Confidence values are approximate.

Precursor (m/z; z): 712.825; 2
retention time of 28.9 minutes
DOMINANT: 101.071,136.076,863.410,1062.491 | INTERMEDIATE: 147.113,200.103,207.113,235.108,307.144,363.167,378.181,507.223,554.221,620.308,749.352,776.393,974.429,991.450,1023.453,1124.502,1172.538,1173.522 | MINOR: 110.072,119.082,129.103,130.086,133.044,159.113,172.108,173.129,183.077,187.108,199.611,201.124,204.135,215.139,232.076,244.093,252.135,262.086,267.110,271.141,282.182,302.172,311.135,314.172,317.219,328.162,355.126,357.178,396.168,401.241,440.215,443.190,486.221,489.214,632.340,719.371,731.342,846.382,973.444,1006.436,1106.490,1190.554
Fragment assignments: y1 +K = 147.11; y2 +C[Carbamidomethyl] = 307.14; y3 +A = 378.18; y4 +E = 507.22; y5 +L = 620.31; y6 +E = 749.35; y8 +QN = 991.45; y9 +A = 1062.49; y10 +Q = 1190.55; b2 +YA = 235.11; b3 +Q = 363.17; y1-H2O = 129.10; y1-NH3 = 130.09; y4-H2O = 489.21; y6-H2O = 731.34; y8-H2O = 973.44; y8-NH3 = 974.43; y10-H2O = 1172.54; y10-NH3 = 1173.52; a2 = 207.11; internal AQ-CO = 172.11; internal AQ = 200.10; internal AC[Carbamidomethyl] = 232.08; internal NE = 244.09; internal AQA = 271.14; internal LEA = 314.17; internal QAQ = 328.16; internal NEL = 357.18; internal AQNE = 443.19; internal NELE = 486.22; imm(Q) = 101.07; imm(C(cam)) = 133.04; imm(Y) = 136.08
Best match: YAQAQNELEAC[Carbamidomethyl]K
Estimated probability: 0.99
PTMs: carbamidomethylation on C11; Calculated mass: 1423.6402 Da; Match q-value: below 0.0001; Protein match: Nuclease SbcCD subunit C (sbcC, A0AAE6M7S3); Stretches of unproven order: Y1-A2, Q5-N6

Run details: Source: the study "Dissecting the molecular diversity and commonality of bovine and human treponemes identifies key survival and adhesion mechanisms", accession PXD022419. Conditions of this sample: organism: Treponema phagedenis; material: cell pellet. Digestion of the proteins employed trypsin. Mass spectrometer: Q Exactive.